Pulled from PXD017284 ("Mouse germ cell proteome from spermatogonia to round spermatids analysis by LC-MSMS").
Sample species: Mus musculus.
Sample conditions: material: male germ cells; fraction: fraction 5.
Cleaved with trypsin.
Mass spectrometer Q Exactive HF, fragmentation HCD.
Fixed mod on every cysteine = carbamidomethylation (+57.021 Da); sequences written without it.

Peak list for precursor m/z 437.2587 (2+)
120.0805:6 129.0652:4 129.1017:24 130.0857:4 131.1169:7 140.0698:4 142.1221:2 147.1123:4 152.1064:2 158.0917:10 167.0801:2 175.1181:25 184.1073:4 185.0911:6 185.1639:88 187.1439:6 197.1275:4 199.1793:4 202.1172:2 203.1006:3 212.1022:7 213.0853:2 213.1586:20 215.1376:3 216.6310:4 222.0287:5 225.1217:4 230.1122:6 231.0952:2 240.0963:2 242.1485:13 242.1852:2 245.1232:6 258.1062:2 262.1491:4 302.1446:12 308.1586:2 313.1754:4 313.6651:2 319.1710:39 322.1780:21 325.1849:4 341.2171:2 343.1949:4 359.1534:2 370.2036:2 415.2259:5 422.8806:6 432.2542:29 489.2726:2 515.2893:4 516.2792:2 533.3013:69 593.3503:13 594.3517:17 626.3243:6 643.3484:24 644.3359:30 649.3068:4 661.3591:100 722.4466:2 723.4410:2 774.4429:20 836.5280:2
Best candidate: VLQTLGSR - 99%
PTMs: none
Elemental formula: C37H68N12O12
Calculated mass: 872.5080 Da
Error: -5.9 ppm
Explained intensity: 80%
Backbone bonds with an ion: 7 of 7
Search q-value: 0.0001
Source protein: TELO2-interacting protein 1 homolog (Tti1, Q91V83)
Protein's organism: Mus musculus
Neutral mass: 872.503 Da
What each peak is: [(175.1181, "y1"), (262.1491, "y2"), (319.1710, "y3"), (432.2542, "y4"), (216.6310, "y4²⁺"), (533.3013, "y5"), (661.3591, "y6"), (774.4429, "y7"), (213.1586, "b2"), (341.2171, "b3"), (158.0917, "y1-NH3"), (245.1232, "y2-NH3"), (302.1446, "y3-NH3"), (415.2259, "y4-NH3"), (515.2893, "y5-H2O"), (516.2792, "y5-NH3"), (643.3484, "y6-H2O"), (644.3359, "y6-NH3"), (322.1780, "y6-H2O²⁺"), (594.3517, "b6-H2O"), (185.1639, "a2"), (187.1439, "TL-CO internal"), (197.1275, "TL-H2O internal"), (202.1172, "QT-CO internal"), (212.1022, "QT-H2O internal"), (215.1376, "TL internal"), (230.1122, "QT internal"), (242.1485, "LQ internal"), (325.1849, "LQT-H2O internal"), (343.1949, "LQT internal")]